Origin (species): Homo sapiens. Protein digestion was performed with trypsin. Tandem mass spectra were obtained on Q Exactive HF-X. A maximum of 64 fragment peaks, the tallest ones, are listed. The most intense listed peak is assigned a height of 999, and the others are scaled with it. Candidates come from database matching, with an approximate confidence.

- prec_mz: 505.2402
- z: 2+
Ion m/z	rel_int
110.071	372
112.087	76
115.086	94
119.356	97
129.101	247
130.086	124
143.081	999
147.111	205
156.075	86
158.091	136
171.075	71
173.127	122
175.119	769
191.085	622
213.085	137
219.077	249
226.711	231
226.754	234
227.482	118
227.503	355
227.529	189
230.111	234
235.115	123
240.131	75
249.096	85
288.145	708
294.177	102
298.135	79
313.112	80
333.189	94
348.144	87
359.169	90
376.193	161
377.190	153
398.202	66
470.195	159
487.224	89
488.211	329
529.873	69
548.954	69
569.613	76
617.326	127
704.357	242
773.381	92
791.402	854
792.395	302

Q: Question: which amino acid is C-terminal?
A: Residue: arginine (R).

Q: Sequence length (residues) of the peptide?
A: Number of residues: 9.

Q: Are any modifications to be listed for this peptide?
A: None.

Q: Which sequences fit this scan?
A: SMSSLQNSR
Reliability: 98%

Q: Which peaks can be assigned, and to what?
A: y_1 175.12; y_3 376.19; y_5 617.33; y_6 704.36; y_7 791.40; b_2 219.08; y_1-17 158.09; y_3-17 359.17; y_4-17 487.22; y_7-18 773.38; b_5-18 488.21; a_2 191.09; imm. R-17 112.09

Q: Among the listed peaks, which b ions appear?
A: b2.

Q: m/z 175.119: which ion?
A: The m/z 175.119 peak is y_1, meaning the last residue (R), charge 1+.